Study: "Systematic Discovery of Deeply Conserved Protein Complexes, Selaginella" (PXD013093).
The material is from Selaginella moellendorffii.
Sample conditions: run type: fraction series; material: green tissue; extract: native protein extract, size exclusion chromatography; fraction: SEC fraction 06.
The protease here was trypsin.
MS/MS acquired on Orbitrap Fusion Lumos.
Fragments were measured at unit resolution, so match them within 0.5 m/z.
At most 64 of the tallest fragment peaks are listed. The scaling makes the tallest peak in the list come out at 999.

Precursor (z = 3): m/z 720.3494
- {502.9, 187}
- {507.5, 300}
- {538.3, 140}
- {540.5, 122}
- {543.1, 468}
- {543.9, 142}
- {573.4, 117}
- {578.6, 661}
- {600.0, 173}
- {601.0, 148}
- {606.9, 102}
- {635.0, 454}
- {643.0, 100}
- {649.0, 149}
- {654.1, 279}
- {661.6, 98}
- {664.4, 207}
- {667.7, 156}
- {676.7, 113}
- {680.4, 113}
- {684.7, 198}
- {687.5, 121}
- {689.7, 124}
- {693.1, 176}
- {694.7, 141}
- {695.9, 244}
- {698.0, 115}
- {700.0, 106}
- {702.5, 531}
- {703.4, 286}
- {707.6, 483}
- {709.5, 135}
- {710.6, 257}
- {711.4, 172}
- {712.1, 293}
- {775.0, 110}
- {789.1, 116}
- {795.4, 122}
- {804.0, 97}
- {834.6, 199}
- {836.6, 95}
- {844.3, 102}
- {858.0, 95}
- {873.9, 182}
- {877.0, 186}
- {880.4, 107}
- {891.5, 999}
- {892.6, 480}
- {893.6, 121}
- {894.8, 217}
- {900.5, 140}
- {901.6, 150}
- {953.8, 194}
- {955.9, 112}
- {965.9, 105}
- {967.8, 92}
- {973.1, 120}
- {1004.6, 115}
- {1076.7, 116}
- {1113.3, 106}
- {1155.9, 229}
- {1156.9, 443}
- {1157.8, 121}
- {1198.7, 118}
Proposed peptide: SGAAQGLSEVLAALGM[+15.9949]DYFDK (90%)
PTMs: oxidation on M16
Elemental formula: C94H147N23O33S
Theoretical neutral mass: 2158.0252 Da
Matched intensity: 32%
Bonds covered: 7 of 20
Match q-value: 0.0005
From protein: TOG domain-containing protein (SELMODRAFT_162851, D8TC20)
Position in protein: 1586-1606
Protein's organism: Selaginella moellendorffii
Measured neutral mass: 2158.026 Da
Order taken from the database: S1-V10, D17-K21
Ions assigned:
- {502.9, 187} (unassigned)
- {507.5, 300} (b11++)
- {538.3, 140} (unassigned)
- {540.5, 122} (unassigned)
- {543.1, 468} (b12++)
- {543.9, 142} (unassigned)
- {573.4, 117} (unassigned)
- {578.6, 661} (b13++)
- {600.0, 173} (unassigned)
- {601.0, 148} (unassigned)
- {606.9, 102} (unassigned)
- {635.0, 454} (b14++)
- {643.0, 100} (unassigned)
- {649.0, 149} (unassigned)
- {654.1, 279} (unassigned)
- {661.6, 98} (unassigned)
- {664.4, 207} (unassigned)
- {667.7, 156} (unassigned)
- {676.7, 113} (unassigned)
- {680.4, 113} (unassigned)
- {684.7, 198} (unassigned)
- {687.5, 121} (y5)
- {689.7, 124} (unassigned)
- {693.1, 176} (unassigned)
- {694.7, 141} (unassigned)
- {695.9, 244} (unassigned)
- {698.0, 115} (unassigned)
- {700.0, 106} (unassigned)
- {702.5, 531} (unassigned)
- {703.4, 286} (unassigned)
- {707.6, 483} (unassigned)
- {709.5, 135} (unassigned)
- {710.6, 257} (unassigned)
- {711.4, 172} (unassigned)
- {712.1, 293} (unassigned)
- {775.0, 110} (unassigned)
- {789.1, 116} (unassigned)
- {795.4, 122} (unassigned)
- {804.0, 97} (unassigned)
- {834.6, 199} (y6)
- {836.6, 95} (unassigned)
- {844.3, 102} (unassigned)
- {858.0, 95} (unassigned)
- {873.9, 182} (unassigned)
- {877.0, 186} (unassigned)
- {880.4, 107} (unassigned)
- {891.5, 999} (y7)
- {892.6, 480} (y7 13C)
- {893.6, 121} (unassigned)
- {894.8, 217} (unassigned)
- {900.5, 140} (b10)
- {901.6, 150} (unassigned)
- {953.8, 194} (unassigned)
- {955.9, 112} (unassigned)
- {965.9, 105} (unassigned)
- {967.8, 92} (unassigned)
- {973.1, 120} (unassigned)
- {1004.6, 115} (y8)
- {1076.7, 116} (unassigned)
- {1113.3, 106} (unassigned)
- {1155.9, 229} (b13)
- {1156.9, 443} (unassigned)
- {1157.8, 121} (unassigned)
- {1198.7, 118} (unassigned)